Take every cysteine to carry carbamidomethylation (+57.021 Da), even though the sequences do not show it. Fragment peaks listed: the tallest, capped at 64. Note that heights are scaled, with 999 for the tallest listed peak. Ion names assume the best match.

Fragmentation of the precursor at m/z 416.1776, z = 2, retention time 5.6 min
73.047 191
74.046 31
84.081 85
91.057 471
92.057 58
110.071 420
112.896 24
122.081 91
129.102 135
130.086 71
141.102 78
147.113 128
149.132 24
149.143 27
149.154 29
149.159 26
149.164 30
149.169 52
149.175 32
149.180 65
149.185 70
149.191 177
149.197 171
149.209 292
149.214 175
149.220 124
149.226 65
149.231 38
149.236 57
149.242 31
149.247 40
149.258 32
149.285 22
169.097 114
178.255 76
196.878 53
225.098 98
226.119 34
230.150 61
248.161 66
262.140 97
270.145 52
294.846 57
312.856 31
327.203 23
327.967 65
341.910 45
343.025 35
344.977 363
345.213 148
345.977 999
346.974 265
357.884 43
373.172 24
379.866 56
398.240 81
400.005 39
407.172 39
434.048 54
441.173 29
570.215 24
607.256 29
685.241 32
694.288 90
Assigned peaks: 84.081 = imm. K-NH3 | 110.071 = imm. H | 129.102 = y1-H2O | 130.086 = y1-NH3 | 147.113 = y1 | 225.098 = b2 | 262.140 = y2 | 373.172 = y3-H2O | 407.172 = p-H2O++ | 441.173 = b4 | 570.215 = b5 | 607.256 = y5 | 685.241 = b6 | 694.288 = y6
Proposed peptide: HSSEEDK (prob. 99%)
Modifications: none; Formula: C32H50N10O16; Monoisotopic mass: 830.3406 Da; Explained intensity: 20%; Backbone bonds with an ion: 5 of 6; From protein: Serine/threonine-protein kinase PRP4 homolog (PRP4K, Q13523); Residues whose order the peaks leave open: S3-E4

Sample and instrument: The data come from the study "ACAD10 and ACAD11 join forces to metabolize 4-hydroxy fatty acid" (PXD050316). The sample was obtained from Homo sapiens. Recorded for this sample: material: cell lysate affinity pull-down; extract: anti-HA pull-down. Digestion of the proteins employed trypsin. For these measurements the instrument was Orbitrap Fusion Lumos and fragmentation was done by HCD.